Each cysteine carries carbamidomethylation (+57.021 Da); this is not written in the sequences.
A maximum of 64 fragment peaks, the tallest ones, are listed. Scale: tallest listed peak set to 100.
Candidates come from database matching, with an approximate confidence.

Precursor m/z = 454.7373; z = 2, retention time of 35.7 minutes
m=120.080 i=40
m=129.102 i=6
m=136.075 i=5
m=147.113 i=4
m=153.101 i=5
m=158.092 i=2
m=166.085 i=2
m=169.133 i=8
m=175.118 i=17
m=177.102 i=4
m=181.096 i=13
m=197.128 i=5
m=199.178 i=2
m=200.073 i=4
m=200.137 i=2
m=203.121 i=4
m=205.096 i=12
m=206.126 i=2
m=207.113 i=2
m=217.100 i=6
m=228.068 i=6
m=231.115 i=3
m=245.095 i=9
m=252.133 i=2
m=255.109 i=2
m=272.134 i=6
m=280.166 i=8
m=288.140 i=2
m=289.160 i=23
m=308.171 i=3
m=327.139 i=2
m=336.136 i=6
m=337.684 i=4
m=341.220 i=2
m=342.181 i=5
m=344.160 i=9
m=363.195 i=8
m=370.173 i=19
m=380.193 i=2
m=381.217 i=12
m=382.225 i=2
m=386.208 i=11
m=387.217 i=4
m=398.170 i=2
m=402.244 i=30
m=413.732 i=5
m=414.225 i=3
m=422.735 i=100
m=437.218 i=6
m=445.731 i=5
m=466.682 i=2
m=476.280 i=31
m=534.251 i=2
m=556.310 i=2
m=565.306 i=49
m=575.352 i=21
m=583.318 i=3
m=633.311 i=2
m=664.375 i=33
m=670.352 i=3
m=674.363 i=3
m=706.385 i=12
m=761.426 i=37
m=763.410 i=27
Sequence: M[+15.9949]PVYLNR
Confidence: secure
Mods: oxidation on M1
Chemical formula: C40H65N11O11S
Mass error: +1.6 ppm
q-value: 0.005
Taxon: Caenorhabditis elegans
Neutral mass: 907.460 Da
Peptide ends: one end was not made by the enzyme
Stretches of unproven order: none
Ion assignments: 136.075 (Y immonium), 158.092 (y1-NH3), 175.118 (y1), 181.096 (b2-CH4SO), 217.100 (a2), 245.095 (b2), 272.134 (y2-NH3), 280.166 (b3-CH4SO), 289.160 (y2), 344.160 (b3), 381.217 (y6^2), 402.244 (y3), 422.735 (precursor-CH4SO^2), 445.731 (precursor-H2O^2), 556.310 (b5-CH4SO), 565.306 (y4), 664.375 (y5), 670.352 (b6-CH4SO), 761.426 (y6)

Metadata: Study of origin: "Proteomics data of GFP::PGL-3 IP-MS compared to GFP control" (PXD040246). The sample under study is from Caenorhabditis elegans. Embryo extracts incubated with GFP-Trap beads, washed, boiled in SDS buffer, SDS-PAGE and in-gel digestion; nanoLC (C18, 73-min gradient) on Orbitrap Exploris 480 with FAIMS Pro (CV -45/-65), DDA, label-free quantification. Conditions of this sample: material: embryos; treatment: heat stress (26 °C); extract: GFP-Trap immunoprecipitation. Proteins were proteolysed with trypsin. Instrument used: Orbitrap Exploris 480. Fragmentation used: HCD.